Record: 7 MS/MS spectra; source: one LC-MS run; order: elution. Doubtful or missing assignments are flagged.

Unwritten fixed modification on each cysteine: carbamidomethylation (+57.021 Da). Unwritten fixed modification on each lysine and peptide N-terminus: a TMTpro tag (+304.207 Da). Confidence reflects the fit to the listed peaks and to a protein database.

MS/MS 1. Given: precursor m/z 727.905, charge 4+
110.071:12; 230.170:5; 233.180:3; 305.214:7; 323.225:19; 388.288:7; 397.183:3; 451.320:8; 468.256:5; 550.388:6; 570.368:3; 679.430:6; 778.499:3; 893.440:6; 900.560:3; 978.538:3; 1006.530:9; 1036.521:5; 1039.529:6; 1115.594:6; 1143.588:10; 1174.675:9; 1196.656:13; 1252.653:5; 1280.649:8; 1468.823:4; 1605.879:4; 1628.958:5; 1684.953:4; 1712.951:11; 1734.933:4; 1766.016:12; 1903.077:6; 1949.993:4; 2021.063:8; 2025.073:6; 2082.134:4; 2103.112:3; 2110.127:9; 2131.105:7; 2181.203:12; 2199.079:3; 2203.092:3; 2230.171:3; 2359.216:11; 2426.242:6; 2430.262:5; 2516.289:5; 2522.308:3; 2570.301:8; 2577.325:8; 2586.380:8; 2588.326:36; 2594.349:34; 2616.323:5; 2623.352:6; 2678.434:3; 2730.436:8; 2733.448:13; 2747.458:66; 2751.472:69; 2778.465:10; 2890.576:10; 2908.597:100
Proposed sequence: unidentified

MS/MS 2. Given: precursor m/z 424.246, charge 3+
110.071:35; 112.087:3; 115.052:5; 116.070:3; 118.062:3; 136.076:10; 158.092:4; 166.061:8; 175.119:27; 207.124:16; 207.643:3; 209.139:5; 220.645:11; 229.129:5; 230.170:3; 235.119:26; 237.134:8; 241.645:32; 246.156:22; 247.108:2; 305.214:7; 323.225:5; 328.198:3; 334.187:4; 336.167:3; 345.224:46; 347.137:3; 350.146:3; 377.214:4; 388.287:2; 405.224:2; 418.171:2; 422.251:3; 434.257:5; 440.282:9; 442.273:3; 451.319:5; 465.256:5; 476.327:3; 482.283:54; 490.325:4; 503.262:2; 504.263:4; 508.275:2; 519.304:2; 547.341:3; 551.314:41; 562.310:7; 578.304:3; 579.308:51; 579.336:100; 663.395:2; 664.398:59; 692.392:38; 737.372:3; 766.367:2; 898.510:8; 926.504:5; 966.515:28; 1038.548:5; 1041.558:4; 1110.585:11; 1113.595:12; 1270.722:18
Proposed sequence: Q(-nh3)YLPHVAR (fair, 75%); something unlisted (speculative, 25%)
Fragment matches:
110.071:35 "Imm-H"; 112.087:3 "Imm-R-NH3"; 115.052:5 "?"; 116.070:3 "?"; 118.062:3 "?"; 136.076:10 "Imm-Y"; 158.092:4 "y1-NH3"; 166.061:8 "?"; 175.119:27 "y1"; 207.124:16 "internal PH-CO"; 207.643:3 "?"; 209.139:5 "internal HV-CO"; 220.645:11 "?"; 229.129:5 "y2-NH3"; 230.170:3 "?"; 235.119:26 "internal PH"; 237.134:8 "internal HV"; 241.645:32 "y4(2+)"; 246.156:22 "y2"; 247.108:2 "?"; 305.214:7 "intact tag"; 323.225:5 "?"; 328.198:3 "y3-NH3"; 334.187:4 "internal PHV"; 336.167:3 "?"; 345.224:46 "y3"; 347.137:3 "?"; 350.146:3 "?"; 377.214:4 "?"; 388.287:2 "?"; 405.224:2 "internal PHVA"; 418.171:2 "?"; 422.251:3 "?"; 434.257:5 "?"; 440.282:9 "?"; 442.273:3 "?"; 451.319:5 "?"; 465.256:5 "y4-NH3"; 476.327:3 "?"; 482.283:54 "y4"; 490.325:4 "?"; 503.262:2 "?"; 504.263:4 "?"; 508.275:2 "?"; 519.304:2 "?"; 547.341:3 "?"; 551.314:41 "a2"; 562.310:7 "y5-NH3"; 578.304:3 "?"; 579.308:51 "b2"; 579.336:100 "y5"; 663.395:2 "?"; 664.398:59 "a3"; 692.392:38 "b3"; 737.372:3 "?"; 766.367:2 "?"; 898.510:8 "a5"; 926.504:5 "b5"; 966.515:28 "?"; 1038.548:5 "?"; 1041.558:4 "?"; 1110.585:11 "?"; 1113.595:12 "?"; 1270.722:18 "precursor"

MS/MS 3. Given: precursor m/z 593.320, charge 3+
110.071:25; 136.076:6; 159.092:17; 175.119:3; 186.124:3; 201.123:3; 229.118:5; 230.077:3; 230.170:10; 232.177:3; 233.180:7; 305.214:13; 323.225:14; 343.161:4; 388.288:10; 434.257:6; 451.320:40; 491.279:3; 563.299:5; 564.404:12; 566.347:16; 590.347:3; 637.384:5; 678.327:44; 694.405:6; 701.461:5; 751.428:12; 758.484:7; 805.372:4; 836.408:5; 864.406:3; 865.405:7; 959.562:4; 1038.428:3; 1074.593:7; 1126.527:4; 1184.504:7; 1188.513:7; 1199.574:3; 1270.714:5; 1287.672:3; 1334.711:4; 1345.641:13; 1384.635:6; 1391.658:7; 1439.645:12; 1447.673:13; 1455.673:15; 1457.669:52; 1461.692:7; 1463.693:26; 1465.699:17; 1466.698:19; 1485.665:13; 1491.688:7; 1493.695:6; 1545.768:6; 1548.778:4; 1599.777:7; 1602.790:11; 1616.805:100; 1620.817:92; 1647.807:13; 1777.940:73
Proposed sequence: none found

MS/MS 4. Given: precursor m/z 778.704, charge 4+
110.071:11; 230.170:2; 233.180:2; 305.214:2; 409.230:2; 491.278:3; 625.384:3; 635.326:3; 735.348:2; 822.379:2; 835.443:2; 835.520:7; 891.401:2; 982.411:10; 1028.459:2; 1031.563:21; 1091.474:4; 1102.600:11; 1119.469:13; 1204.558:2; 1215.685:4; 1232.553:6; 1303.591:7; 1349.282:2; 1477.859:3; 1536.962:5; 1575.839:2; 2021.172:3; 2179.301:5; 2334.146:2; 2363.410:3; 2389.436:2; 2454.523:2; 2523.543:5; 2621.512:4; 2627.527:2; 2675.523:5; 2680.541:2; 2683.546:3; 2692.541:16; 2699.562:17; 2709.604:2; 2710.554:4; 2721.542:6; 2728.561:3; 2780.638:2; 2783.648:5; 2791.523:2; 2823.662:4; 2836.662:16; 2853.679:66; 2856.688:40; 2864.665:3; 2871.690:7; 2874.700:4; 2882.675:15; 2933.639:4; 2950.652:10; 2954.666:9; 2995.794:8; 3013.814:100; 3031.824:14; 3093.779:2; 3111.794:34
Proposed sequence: ADSRES(ph)LKPATKPLSSK (tentative, 40%); ADS(ph)RESLKPATKPLSSK (speculative, 35%); something unlisted (speculative, 25%)
Localization is not certain.
Fragment matches (first sequence):
110.071:11 "?"; 230.170:2 "?"; 233.180:2 "?"; 305.214:2 "intact tag"; 409.230:2 "?"; 491.278:3 "b2"; 625.384:3 "y3"; 635.326:3 "?"; 735.348:2 "?"; 822.379:2 "?"; 835.443:2 "?"; 835.520:7 "y5"; 891.401:2 "?"; 982.411:10 "?"; 1028.459:2 "?"; 1031.563:21 "?"; 1091.474:4 "?"; 1102.600:11 "?"; 1119.469:13 "?"; 1204.558:2 "?"; 1215.685:4 "?"; 1232.553:6 "?"; 1303.591:7 "?"; 1349.282:2 "?"; 1477.859:3 "b8-H3PO4"; 1536.962:5 "y9"; 1575.839:2 "b8"; 2021.172:3 "?"; 2179.301:5 "b12-H3PO4"; 2334.146:2 "?"; 2363.410:3 "?"; 2389.436:2 "b14-H3PO4"; 2454.523:2 "?"; 2523.543:5 "y15-H3PO4"; 2621.512:4 "y15"; 2627.527:2 "?"; 2675.523:5 "?"; 2680.541:2 "?"; 2683.546:3 "?"; 2692.541:16 "?"; 2699.562:17 "?"; 2709.604:2 "?"; 2710.554:4 "?"; 2721.542:6 "?"; 2728.561:3 "?"; 2780.638:2 "?"; 2783.648:5 "?"; 2791.523:2 "?"; 2823.662:4 "?"; 2836.662:16 "?"; 2853.679:66 "?"; 2856.688:40 "?"; 2864.665:3 "?"; 2871.690:7 "?"; 2874.700:4 "?"; 2882.675:15 "?"; 2933.639:4 "?"; 2950.652:10 "?"; 2954.666:9 "?"; 2995.794:8 "?"; 3013.814:100 "?"; 3031.824:14 "?"; 3093.779:2 "?"; 3111.794:34 "precursor"

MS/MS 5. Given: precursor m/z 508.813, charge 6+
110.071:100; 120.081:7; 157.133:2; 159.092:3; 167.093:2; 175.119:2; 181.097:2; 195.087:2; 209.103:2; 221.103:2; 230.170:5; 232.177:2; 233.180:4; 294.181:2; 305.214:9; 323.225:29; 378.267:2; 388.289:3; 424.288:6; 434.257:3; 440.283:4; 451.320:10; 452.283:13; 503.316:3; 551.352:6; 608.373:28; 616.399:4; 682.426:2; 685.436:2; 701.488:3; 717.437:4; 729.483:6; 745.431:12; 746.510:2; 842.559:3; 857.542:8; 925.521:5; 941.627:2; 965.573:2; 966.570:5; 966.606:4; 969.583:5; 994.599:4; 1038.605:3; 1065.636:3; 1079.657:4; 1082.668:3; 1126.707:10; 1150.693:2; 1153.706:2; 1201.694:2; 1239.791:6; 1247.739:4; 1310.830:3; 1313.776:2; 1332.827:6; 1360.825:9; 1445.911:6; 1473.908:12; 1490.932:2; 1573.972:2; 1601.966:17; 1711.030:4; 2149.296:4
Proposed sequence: EAVSILKAFM(ox)TKNPHK isolated at M+1 (speculative, 30%); something unlisted (fair, 70%)
Fragment matches:
110.071:100 "Imm-H"; 120.081:7 "Imm-F"; 157.133:2 "?"; 159.092:3 "?"; 167.093:2 "?"; 175.119:2 "?"; 181.097:2 "?"; 195.087:2 "?"; 209.103:2 "?"; 221.103:2 "?"; 230.170:5 "?"; 232.177:2 "?"; 233.180:4 "?"; 294.181:2 "?"; 305.214:9 "intact tag"; 323.225:29 "?"; 378.267:2 "?"; 388.289:3 "?"; 424.288:6 "?"; 434.257:3 "b1"; 440.283:4 "?"; 451.320:10 "y1"; 452.283:13 "?"; 503.316:3 "?"; 551.352:6 "?"; 608.373:28 "?"; 616.399:4 "?"; 682.426:2 "?"; 685.436:2 "y3"; 701.488:3 "?"; 717.437:4 "?"; 729.483:6 "?"; 745.431:12 "?"; 746.510:2 "internal SILK"; 842.559:3 "?"; 857.542:8 "?"; 925.521:5 "?"; 941.627:2 "?"; 965.573:2 "?"; 966.570:5 "?"; 966.606:4 "?"; 969.583:5 "?"; 994.599:4 "?"; 1038.605:3 "?"; 1065.636:3 "y10(2+)"; 1079.657:4 "?"; 1082.668:3 "?"; 1126.707:10 "?"; 1150.693:2 "?"; 1153.706:2 "?"; 1201.694:2 "?"; 1239.791:6 "?"; 1247.739:4 "?"; 1310.830:3 "?"; 1313.776:2 "?"; 1332.827:6 "y6"; 1360.825:9 "?"; 1445.911:6 "?"; 1473.908:12 "?"; 1490.932:2 "?"; 1573.972:2 "?"; 1601.966:17 "?"; 1711.030:4 "?"; 2149.296:4 "?"

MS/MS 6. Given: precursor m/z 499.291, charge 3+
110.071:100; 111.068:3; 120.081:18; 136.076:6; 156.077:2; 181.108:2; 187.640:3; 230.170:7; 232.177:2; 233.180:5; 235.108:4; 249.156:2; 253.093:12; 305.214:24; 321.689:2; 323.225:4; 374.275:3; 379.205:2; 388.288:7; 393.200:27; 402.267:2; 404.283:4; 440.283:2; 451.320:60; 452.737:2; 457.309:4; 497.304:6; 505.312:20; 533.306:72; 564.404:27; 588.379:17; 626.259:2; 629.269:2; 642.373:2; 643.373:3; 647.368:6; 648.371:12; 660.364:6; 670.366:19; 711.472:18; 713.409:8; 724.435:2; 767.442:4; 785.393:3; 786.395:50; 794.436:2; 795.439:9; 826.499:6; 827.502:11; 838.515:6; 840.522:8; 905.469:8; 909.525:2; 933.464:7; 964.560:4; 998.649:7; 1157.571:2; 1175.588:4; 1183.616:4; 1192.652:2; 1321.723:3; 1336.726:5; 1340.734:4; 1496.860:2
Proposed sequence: PMHDFLK (firm, 99%)
Share of listed intensity explained: 60% | Bond coverage: 6 of 6 | Taxon: Rattus norvegicus
Fragment matches:
110.071:100 "Imm-H"; 111.068:3 "?"; 120.081:18 "Imm-F"; 136.076:6 "?"; 156.077:2 "?"; 181.108:2 "?"; 187.640:3 "?"; 230.170:7 "?"; 232.177:2 "?"; 233.180:5 "?"; 235.108:4 "?"; 249.156:2 "?"; 253.093:12 "internal HD"; 305.214:24 "intact tag"; 321.689:2 "?"; 323.225:4 "?"; 374.275:3 "a1"; 379.205:2 "?"; 388.288:7 "?"; 393.200:27 "b4(2+)"; 402.267:2 "b1"; 404.283:4 "?"; 440.283:2 "?"; 451.320:60 "y1"; 452.737:2 "?"; 457.309:4 "?"; 497.304:6 "?"; 505.312:20 "a2"; 533.306:72 "b2"; 564.404:27 "y2"; 588.379:17 "?"; 626.259:2 "?"; 629.269:2 "?"; 642.373:2 "a3"; 643.373:3 "?"; 647.368:6 "?"; 648.371:12 "?"; 660.364:6 "?"; 670.366:19 "b3"; 711.472:18 "y3"; 713.409:8 "?"; 724.435:2 "?"; 767.442:4 "?"; 785.393:3 "b4"; 786.395:50 "?"; 794.436:2 "?"; 795.439:9 "?"; 826.499:6 "y4"; 827.502:11 "?"; 838.515:6 "?"; 840.522:8 "?"; 905.469:8 "?"; 909.525:2 "?"; 933.464:7 "?"; 964.560:4 "?"; 998.649:7 "?"; 1157.571:2 "?"; 1175.588:4 "?"; 1183.616:4 "?"; 1192.652:2 "?"; 1321.723:3 "?"; 1336.726:5 "?"; 1340.734:4 "?"; 1496.860:2 "?"

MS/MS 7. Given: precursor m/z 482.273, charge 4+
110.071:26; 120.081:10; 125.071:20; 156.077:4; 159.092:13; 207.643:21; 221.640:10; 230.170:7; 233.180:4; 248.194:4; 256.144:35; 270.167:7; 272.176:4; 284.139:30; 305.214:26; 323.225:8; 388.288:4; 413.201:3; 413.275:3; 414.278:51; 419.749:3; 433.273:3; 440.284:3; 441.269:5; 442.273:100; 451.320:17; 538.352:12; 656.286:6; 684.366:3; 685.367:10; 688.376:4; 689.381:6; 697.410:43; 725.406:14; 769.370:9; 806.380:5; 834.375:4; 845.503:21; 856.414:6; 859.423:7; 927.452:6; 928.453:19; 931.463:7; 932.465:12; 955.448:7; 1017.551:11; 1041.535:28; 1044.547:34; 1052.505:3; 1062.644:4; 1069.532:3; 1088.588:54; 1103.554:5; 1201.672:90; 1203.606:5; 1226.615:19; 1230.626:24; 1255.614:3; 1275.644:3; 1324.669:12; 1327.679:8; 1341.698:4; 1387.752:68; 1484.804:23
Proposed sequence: HPWIAGDTALSK plus a sodium ion in place of a proton (+21.982 Da), site not determined (good, 90%)
Taxon: Rattus norvegicus
Fragment matches:
110.071:26 "Imm-H"; 120.081:10 "?"; 125.071:20 "?"; 156.077:4 "?"; 159.092:13 "Imm-W"; 207.643:21 "?"; 221.640:10 "b1(2+)"; 230.170:7 "?"; 233.180:4 "?"; 248.194:4 "?"; 256.144:35 "internal PW-CO"; 270.167:7 "b2(2+)"; 272.176:4 "?"; 284.139:30 "internal PW"; 305.214:26 "intact tag"; 323.225:8 "?"; 388.288:4 "?"; 413.201:3 "?"; 413.275:3 "?"; 414.278:51 "a1"; 419.749:3 "b4(2+)"; 433.273:3 "?"; 440.284:3 "?"; 441.269:5 "?"; 442.273:100 "b1"; 451.320:17 "y1"; 538.352:12 "y2"; 656.286:6 "?"; 684.366:3 "?"; 685.367:10 "?"; 688.376:4 "?"; 689.381:6 "?"; 697.410:43 "a3"; 725.406:14 "b3"; 769.370:9 "?"; 806.380:5 "?"; 834.375:4 "?"; 845.503:21 "?"; 856.414:6 "?"; 859.423:7 "?"; 927.452:6 "?"; 928.453:19 "?"; 931.463:7 "?"; 932.465:12 "?"; 955.448:7 "?"; 1017.551:11 "y7"; 1041.535:28 "?"; 1044.547:34 "?"; 1052.505:3 "?"; 1062.644:4 "?"; 1069.532:3 "?"; 1088.588:54 "y8"; 1103.554:5 "b7"; 1201.672:90 "y9"; 1203.606:5 "?"; 1226.615:19 "?"; 1230.626:24 "?"; 1255.614:3 "?"; 1275.644:3 "b9"; 1324.669:12 "?"; 1327.679:8 "?"; 1341.698:4 "?"; 1387.752:68 "y10"; 1484.804:23 "y11"

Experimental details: The sample was sourced from Rattus norvegicus. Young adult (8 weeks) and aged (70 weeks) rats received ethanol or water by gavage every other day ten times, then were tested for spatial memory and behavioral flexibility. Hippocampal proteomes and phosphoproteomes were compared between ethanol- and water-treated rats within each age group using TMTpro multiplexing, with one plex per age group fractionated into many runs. Sample details: material: hippocampus; time: aged (70 weeks old at start); tmt mix: ethanol gavage and water gavage rats; fraction: 11. Digestion: trypsin. The instrument in this experiment was Q Exactive HF.